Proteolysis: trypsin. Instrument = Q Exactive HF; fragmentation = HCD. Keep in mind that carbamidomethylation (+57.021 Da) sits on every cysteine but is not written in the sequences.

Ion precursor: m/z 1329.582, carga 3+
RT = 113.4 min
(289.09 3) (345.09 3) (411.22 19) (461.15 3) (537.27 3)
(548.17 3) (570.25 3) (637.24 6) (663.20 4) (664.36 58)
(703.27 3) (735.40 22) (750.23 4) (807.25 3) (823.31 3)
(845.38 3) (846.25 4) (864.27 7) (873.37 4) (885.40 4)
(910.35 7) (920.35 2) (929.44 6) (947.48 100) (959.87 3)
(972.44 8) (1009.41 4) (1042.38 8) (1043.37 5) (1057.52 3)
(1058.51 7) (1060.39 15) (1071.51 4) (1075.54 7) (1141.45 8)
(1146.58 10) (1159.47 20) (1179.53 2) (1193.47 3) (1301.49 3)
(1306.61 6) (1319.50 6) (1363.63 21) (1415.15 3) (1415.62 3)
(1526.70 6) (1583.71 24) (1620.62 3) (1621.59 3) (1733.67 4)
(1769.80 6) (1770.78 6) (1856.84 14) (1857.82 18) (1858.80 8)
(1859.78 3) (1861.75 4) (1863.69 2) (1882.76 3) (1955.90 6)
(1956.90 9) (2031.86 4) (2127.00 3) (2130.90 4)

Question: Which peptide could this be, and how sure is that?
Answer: DSCQGDSGGPVVCN[Deamidated]GELQGIVSWGYGCAQPDAPGVYTK (confidence 90%)

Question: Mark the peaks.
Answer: 411.22: y3 | 664.36: y6 | 735.40: y7 | 947.48: y9 | 1075.54: y10 | 1146.58: y11 | 1306.61: y12 | 1363.63: y13 | 1526.70: y14 | 1583.71: y15 | 1769.80: y16 | 885.40: y16++ | 1856.84: y17 | 1955.90: y18 | 548.17: b5 | 663.20: b6 | 750.23: b7 | 807.25: b8 | 864.27: b9 | 1060.39: b11 | 1159.47: b12 | 1319.50: b13 | 1733.67: b17 | 1861.75: b18 | 2031.86: b20 | 2130.90: b21 | 1057.52: y10-H2O | 1058.51: y10-NH3 | 345.09: b3-H2O | 1042.38: b11-H2O | 1043.37: b11-NH3 | 1141.45: b12-H2O | 1301.49: b13-H2O | 289.09: CQ internal | 461.15: CQGD internal | 537.27: PDAPGV internal | 1956.90: y18 M+1

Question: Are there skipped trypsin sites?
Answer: None present.

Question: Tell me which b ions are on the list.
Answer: b5, b6, b7, b8, b9, b11, b12, b13, b17, b18, b20 and b21.

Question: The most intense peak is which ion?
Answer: m/z 947.48: y9, the last 9 residues (PDAPGVYTK), charge 1+.